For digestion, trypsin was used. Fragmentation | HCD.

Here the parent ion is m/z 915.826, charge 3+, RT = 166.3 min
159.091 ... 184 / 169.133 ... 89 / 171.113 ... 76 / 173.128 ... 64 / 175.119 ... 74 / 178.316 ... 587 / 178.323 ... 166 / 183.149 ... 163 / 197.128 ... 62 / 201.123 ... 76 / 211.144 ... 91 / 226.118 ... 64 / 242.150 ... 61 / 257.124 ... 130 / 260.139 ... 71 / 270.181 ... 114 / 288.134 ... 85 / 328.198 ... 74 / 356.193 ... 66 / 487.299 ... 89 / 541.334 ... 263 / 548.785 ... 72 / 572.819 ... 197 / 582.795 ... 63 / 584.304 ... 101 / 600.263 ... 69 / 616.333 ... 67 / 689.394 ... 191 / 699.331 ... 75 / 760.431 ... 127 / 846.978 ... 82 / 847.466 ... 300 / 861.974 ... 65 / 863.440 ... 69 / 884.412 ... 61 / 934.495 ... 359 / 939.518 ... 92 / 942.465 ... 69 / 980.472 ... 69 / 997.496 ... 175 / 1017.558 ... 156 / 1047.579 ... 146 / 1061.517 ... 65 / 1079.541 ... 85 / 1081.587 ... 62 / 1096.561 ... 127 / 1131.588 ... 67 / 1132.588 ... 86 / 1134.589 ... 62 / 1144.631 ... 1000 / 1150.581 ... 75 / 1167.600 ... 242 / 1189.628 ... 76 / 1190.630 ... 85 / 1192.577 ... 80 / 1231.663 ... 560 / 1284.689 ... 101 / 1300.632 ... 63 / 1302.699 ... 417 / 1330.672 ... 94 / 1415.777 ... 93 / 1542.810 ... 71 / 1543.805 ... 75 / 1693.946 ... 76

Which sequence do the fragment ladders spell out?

Neutral mass 2744.456 Da (precursor m/z 915.826, 3+).

y series, read from the C-terminus, starting from water plus a proton (19.018):
y1 175.119: +156.101 = R
y(n) 487.299: +312.180 = an unassigned stretch
y(n) 689.394: +202.095 = possibly A + M, or T + T (order not shown)
y(n) 760.431: +71.037 = A
y(n) 847.466: +87.035 = S
y(n) 934.495: +87.029 = S
y(n) 1047.579: +113.084 = L/I
y(n) 1144.631: +97.052 = P
y(n) 1231.663: +87.032 = S
y(n) 1302.699: +71.036 = A
y(n) 1415.777: +113.078 = L/I
The gap from the last y ion to the whole peptide (MH+) is 1329.69, which corresponds to an unassigned stretch

Beginning at a proton (1.007), read the b ions from the N-terminus:
b(n) 257.124: +256.117 = possibly Q + Q
b(n) 356.193: +99.069 = V
b(n) 600.263: +244.070 = possibly D + E, or M(+15.99) + P (order not shown)
b(n) 699.331: +99.068 = V
b(n) 884.412: +185.081 = possibly A + N, or G + Q (order not shown)
b(n) 997.496: +113.084 = L/I
b(n) 1096.561: +99.065 = V
b(n) 1167.600: +71.039 = A
b(n) 1330.672: +163.072 = Y

From these steps alone: <gap 256.117>V<gap 244.070>V<gap 185.081>LVAYLASPLSSA<gap 202.095><gap 312.180>R. Leu and Ile weigh the same, so both are written L.

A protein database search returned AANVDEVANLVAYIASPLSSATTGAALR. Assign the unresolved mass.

256.117 = AAN (calculated 256.117)
244.070 = DE (calculated 244.070)
185.081 = AN (calculated 185.080)
202.095 = TT (calculated 202.095)
312.180 = GAAL (calculated 312.180)
The peptide's calculated mass is 2744.434 Da.

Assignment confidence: 0.90
Annotation: internal-VA = 171.113; internal-LS-28 = 173.128; y1 = 175.119; internal-PL-28 = 183.149; internal-LS = 201.123; internal-PL = 211.144; b3 = 257.124; a4 = 328.198; b4 = 356.193; y5 = 487.299; y12^2+ = 572.819; b6 = 600.263; y13^2+ = 616.333; y7 = 689.394; b7 = 699.331; y8 = 760.431; y9 = 847.466; b9 = 884.412; y10 = 934.495; b10-17 = 980.472; b10 = 997.496; y11 = 1047.579; b11-17 = 1079.541; b11 = 1096.561; y12 = 1144.631; b12-17 = 1150.581; b12 = 1167.600; y13 = 1231.663; y14-18 = 1284.689; y14 = 1302.699; b13 = 1330.672; y15 = 1415.777